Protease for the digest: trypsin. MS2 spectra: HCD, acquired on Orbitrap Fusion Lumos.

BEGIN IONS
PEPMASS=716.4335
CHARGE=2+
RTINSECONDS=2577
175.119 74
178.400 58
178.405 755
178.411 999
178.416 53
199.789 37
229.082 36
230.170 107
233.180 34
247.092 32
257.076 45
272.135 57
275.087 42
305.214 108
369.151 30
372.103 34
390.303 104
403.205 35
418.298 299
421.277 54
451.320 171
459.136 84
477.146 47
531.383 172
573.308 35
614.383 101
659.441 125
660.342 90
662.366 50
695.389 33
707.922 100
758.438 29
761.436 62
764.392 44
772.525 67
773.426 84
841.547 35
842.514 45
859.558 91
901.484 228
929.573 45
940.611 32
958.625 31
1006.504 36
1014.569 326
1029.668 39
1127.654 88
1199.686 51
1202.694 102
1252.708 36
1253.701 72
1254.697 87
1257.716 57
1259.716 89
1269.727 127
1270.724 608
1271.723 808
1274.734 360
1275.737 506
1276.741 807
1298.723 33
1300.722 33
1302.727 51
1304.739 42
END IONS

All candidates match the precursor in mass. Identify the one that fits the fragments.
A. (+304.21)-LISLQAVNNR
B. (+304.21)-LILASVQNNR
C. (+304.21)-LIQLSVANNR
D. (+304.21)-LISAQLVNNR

(+304.21)-LIQLSVANNR (C). Matched b and y ions by option: 9 for A, 7 for B, 14 for C and 7 for D.

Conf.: confident
Peak identities:
| m/z | ion |
|---|---|
| 175.12 | y1 |
| 403.21 | y3 |
| 573.31 | y5 |
| 660.34 | y6 |
| 773.43 | y7 |
| 901.48 | y8 |
| 1014.57 | y9 |
| 418.30 | b1 |
| 531.38 | b2 |
| 659.44 | b3 |
| 772.53 | b4 |
| 859.56 | b5 |
| 958.63 | b6 |
| 1029.67 | b7 |
| 272.14 | y2-NH3 |
| 841.55 | b5-H2O |
| 940.61 | b6-H2O |
| 390.30 | a1 |
| 707.92 | precursor-NH3²⁺ |
| 305.21 | cleaved tag |